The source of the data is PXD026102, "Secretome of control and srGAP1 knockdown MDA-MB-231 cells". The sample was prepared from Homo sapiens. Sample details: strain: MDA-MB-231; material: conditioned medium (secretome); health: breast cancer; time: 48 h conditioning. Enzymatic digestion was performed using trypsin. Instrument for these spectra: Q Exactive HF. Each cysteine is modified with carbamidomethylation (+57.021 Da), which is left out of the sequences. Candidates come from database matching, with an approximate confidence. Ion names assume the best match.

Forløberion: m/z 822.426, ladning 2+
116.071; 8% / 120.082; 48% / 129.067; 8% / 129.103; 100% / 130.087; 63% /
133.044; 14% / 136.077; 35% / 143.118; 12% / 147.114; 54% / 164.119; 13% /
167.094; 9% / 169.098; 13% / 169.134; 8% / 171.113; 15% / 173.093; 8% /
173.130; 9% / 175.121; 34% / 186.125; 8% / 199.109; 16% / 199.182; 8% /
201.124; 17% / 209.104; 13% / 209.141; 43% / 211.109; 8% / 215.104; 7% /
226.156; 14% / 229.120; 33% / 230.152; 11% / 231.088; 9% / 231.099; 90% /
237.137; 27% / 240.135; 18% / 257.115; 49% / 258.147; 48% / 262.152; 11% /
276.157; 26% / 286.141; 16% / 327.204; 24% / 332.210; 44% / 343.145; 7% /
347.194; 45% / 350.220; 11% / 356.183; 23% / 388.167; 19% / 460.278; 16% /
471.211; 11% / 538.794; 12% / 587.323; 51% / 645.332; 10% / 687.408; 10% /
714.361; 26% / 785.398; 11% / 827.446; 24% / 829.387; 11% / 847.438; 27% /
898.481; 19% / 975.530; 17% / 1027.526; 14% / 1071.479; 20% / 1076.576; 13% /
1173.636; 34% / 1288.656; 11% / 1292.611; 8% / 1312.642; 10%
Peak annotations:
147.114 y1
276.157 y2
347.194 y3
460.278 y4
687.408 y6
847.438 y7
975.530 y8
1076.576 y9
538.794 y9(2+)
1173.636 y10
587.323 y10(2+)
1288.656 y11
257.115 b2
356.183 b3
471.211 b4
1071.479 b9
129.103 y1-H2O
130.087 y1-NH3
258.147 y2-H2O
229.120 a2
327.204 internal-PTK
388.167 internal-CNL
714.361 internal-PTKCNL
133.044 imm. C(cam)
Candidate peptides:
- (fo)-EVVDPTKCNLLAEK | 85%
- anything else | 15%
Mods: formylation on the N-terminus
Organism: Bos taurus
Measured neutral mass: 1642.837 Da
Order taken from the database: E1-V2